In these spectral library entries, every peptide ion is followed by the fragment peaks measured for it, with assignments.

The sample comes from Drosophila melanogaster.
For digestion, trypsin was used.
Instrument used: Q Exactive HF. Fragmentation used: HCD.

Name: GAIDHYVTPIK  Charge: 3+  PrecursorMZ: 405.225
84.045 / 11
84.082 / 23 [imm(K-NH3)]
86.097 / 100 [imm(L/I)]
101.072 / 40 [a2]
104.053 / 5
110.072 / 25 [imm(H)]
120.081 / 9
123.117 / 3
126.208 / 3
129.067 / 14 [b2]
129.103 / 26 [y1-H2O]
130.087 / 24 [y1-NH3]
136.076 / 26 [imm(Y)]
147.113 / 39 [y1]
154.244 / 3
157.133 / 7
159.092 / 7
169.097 / 3
173.128 / 7 [internal VT-CO]
175.120 / 4
179.128 / 3 [y3^2]
183.149 / 7 [internal PI-CO]
193.139 / 3
197.129 / 25
200.140 / 3
201.124 / 2 [internal VT]
202.108 / 3
208.071 / 3
211.144 / 3 [internal PI]
215.140 / 4
225.098 / 16 [internal DH-CO]
225.121 / 3
243.095 / 3
253.093 / 12 [internal DH]
260.198 / 8 [y2]
274.241 / 3
278.154 / 13
338.182 / 8
357.175 / 3 [b4]
357.251 / 18 [y3]
366.179 / 8 [internal IDH]
380.194 / 3
386.195 / 15
389.182 / 2
416.156 / 3 [internal DHY]
426.210 / 7
428.288 / 7
429.248 / 4 [y7^2]
429.707 / 15
458.299 / 8 [y4]
482.309 / 3
486.757 / 9 [y8^2]
494.238 / 3 [b5]
521.242 / 3
529.241 / 3 [internal IDHY]
543.302 / 7 [y9^2]
566.293 / 2
581.269 / 3
598.265 / 2
601.311 / 3
634.325 / 15
697.329 / 3
711.352 / 2
720.436 / 14 [y6]
Assignment confidence: 0.99

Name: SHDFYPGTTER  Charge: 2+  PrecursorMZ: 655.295
107.826 / 1
110.072 / 17 [imm(H)]
120.081 / 1 [imm(F)]
120.605 / 2
122.071 / 2
129.102 / 2
130.086 / 2
131.118 / 3
136.076 / 2 [imm(Y)]
147.113 / 3
152.082 / 6
166.061 / 6
167.093 / 7
175.119 / 16 [y1]
179.093 / 5
180.077 / 3
190.061 / 2
195.088 / 9
197.103 / 16 [a2]
207.088 / 6 [b2-H2O]
208.072 / 20
225.098 / 100 [b2]
253.093 / 10 [internal HD]
254.150 / 2
274.122 / 2
281.087 / 3
322.114 / 14 [b3-H2O]
340.125 / 49 [b3]
345.159 / 2
382.150 / 2
400.161 / 3 [internal HDF]
405.209 / 1 [y3]
428.156 / 8
459.198 / 9 [a4]
469.184 / 2 [b4-H2O]
486.220 / 2 [internal PGTTE]
487.193 / 21 [b4]
515.289 / 3
535.230 / 2
563.289 / 4
564.280 / 2
591.220 / 2
600.304 / 3
604.255 / 2
611.776 / 7 [y10^2]
616.306 / 2
622.261 / 8 [a5]
628.768 / 5
632.246 / 2 [b5-H2O]
642.322 / 2 [y6-H2O]
643.306 / 8 [y6-NH3]
650.259 / 8 [b5]
660.331 / 81 [y6]
805.383 / 2 [y7-H2O]
806.378 / 3
823.394 / 29 [y7]
865.448 / 2
964.509 / 2
970.463 / 38 [y8]
1035.545 / 3
1041.471 / 2
1067.474 / 2 [y9-H2O]
1085.489 / 59 [y9]
Assignment confidence: 0.99